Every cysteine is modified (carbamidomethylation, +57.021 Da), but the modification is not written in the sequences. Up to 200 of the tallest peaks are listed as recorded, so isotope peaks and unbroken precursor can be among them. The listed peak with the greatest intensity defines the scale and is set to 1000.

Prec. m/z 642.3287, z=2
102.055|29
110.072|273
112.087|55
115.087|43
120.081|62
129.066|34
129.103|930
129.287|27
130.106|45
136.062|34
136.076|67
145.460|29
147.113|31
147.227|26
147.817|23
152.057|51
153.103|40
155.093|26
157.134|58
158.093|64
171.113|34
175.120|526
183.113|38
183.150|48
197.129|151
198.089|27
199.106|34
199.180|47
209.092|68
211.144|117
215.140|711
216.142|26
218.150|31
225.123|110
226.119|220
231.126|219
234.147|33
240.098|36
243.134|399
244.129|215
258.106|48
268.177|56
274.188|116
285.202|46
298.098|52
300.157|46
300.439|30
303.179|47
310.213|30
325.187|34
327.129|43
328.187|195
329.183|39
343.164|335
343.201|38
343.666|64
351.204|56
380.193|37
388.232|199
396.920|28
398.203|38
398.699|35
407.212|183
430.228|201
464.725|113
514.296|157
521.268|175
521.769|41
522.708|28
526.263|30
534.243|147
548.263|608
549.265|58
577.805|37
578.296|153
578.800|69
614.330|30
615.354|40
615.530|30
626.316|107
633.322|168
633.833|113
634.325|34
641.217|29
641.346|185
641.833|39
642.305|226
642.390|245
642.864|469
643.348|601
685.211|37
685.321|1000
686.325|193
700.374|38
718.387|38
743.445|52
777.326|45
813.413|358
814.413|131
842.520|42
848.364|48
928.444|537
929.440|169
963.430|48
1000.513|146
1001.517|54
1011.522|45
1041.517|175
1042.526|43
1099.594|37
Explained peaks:
175.120: y1 +R
274.188: y2 +V
388.232: y4 +GG
548.263: y5 +C
685.321: y6 +H
343.164: y6++
813.413: y7 +K
407.212: y7++
928.444: y8 +D
464.725: y8++
521.268: y9++ +I
577.805: y10++ +L
243.134: b2 +EL
158.093: y1-NH3
398.699: y7-NH3++
225.123: b2-H2O
718.387: b6-H2O
102.055: a1
215.140: a2
633.322: prec-H2O++
244.129: internal DK
298.098: internal HC
110.072: immonium H
112.087: immonium R-NH3
216.142: a2 isotope
343.666: y6++ isotope
521.769: y9++ isotope
549.265: y5 isotope
686.325: y6 isotope
814.413: y7 isotope
929.440: y8 isotope
Candidates:
- ELIDKHCGGVR	0.99
PTMs: only the fixed ones
Precursor mass error: -1.8 ppm
Bond coverage: 9 of 10
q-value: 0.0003
Protein: NADH-ubiquinone oxidoreductase 51 kDa subunit, mitochondrial (nuo-51, P24917)
Species: Neurospora crassa

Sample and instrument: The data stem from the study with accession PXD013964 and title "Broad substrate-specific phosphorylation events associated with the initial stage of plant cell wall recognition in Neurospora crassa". The sample was prepared from Neurospora crassa. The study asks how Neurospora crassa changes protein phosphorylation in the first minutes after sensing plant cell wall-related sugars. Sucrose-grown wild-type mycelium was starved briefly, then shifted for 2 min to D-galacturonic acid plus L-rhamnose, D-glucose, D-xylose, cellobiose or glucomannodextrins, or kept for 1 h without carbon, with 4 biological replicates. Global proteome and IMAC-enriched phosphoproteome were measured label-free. Conditions of this sample: strain: FGSC 2489; genotype: wild type; medium: Vogel's salts, pre-grown on 2% sucrose; treatment: cellobiose; dose: 0.5%; time: 2 minute. Proteolysis: trypsin. Mass spectrometer: Q Exactive.